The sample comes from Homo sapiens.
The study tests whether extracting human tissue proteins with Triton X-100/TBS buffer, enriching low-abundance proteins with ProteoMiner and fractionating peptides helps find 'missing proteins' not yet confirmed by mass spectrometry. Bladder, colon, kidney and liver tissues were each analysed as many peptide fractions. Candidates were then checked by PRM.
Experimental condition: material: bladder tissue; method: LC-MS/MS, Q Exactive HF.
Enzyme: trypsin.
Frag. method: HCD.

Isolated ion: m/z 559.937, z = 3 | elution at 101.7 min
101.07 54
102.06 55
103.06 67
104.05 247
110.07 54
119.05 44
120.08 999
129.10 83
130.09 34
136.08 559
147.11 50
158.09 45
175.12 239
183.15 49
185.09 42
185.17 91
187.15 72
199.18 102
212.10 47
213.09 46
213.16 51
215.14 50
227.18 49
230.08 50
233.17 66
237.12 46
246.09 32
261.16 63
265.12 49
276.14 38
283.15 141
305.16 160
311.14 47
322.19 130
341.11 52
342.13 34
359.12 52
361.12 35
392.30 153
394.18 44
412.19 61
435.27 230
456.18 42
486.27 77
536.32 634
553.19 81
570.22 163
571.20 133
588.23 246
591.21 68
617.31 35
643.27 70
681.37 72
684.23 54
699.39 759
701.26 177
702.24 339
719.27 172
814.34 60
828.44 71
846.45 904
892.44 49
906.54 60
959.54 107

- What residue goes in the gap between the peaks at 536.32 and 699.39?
  The observed gap, 163.07, agrees with the residue mass of tyrosine (Y), 163.06.

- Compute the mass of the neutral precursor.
  M = (m/z − 1.00728) × 3 = 1676.789 Da.

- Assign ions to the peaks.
  175.12 -> y1 +R, 322.19 -> y2 +F, 435.27 -> y3 +I, 536.32 -> y4 +T, 699.39 -> y5 +Y, 846.45 -> y6 +F, 959.54 -> y7 +L, 588.23 -> b5, 719.27 -> b6 +M, 158.09 -> y1-NH3, 305.16 -> y2-NH3, 681.37 -> y5-H2O, 828.44 -> y6-H2O, 212.10 -> b2-H2O, 213.09 -> b2-NH3, 342.13 -> b3-NH3, 456.18 -> b4-H2O, 570.22 -> b5-H2O, 571.20 -> b5-NH3, 701.26 -> b6-H2O, 702.24 -> b6-NH3, 814.34 -> b7-H2O, 101.07 -> a1, 187.15 -> int(TI-CO), 215.14 -> int(TI), 230.08 -> int(DN), 233.17 -> int(LF-CO), 237.12 -> int(YT-CO), 246.09 -> int(NM), 261.16 -> int(LF), 265.12 -> int(YT), 283.15 -> int(FY-CO), 311.14 -> int(FY), 341.11 -> int(EDN-H2O), 359.12 -> int(EDN), 361.12 -> int(DNM), 394.18 -> int(FYT-H2O), 412.19 -> int(FYT), 102.06 -> E immonium, 104.05 -> M immonium, 120.08 -> F immonium, 136.08 -> Y immonium

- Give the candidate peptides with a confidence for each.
  QTEDNMLFYTIFR - 0.99

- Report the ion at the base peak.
  Assignment for m/z 120.08: F immonium, i.e. the immonium ion of phenylalanine.

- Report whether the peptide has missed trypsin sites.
  No missed sites.

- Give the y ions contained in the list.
  y1, y2, y3, y4, y5, y6 and y7.

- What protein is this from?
  Regulator of MON1-CCZ1 complex (RMC1, Q96DM3), residues 602 to 614.